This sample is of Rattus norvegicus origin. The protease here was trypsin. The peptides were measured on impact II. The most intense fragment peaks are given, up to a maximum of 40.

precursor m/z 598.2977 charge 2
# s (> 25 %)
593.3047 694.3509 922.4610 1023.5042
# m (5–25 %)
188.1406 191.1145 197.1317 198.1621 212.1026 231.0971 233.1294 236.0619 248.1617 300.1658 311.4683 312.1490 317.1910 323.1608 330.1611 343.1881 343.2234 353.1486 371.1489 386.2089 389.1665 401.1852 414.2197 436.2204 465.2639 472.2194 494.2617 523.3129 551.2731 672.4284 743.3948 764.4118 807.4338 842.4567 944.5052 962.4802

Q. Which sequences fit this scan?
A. TATDLTEFAAR
Probability correct: 0.99

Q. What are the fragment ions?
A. 231.0971 (int TE), 300.1658 (y3-NH3+), 317.1910 (y3+), 389.1665 (b4+), 593.3047 (y5+), 694.3509 (y6+), 807.4338 (y7+), 922.4610 (y8+), 1023.5042 (y9+)

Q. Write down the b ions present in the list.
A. b4.

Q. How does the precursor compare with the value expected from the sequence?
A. The error is -6.0 ppm relative to the theoretical m/z of 598.3013.

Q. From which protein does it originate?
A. 3-ketoacyl-CoA thiolase, mitochondrial (Acaa2, P13437), residues 28 to 38.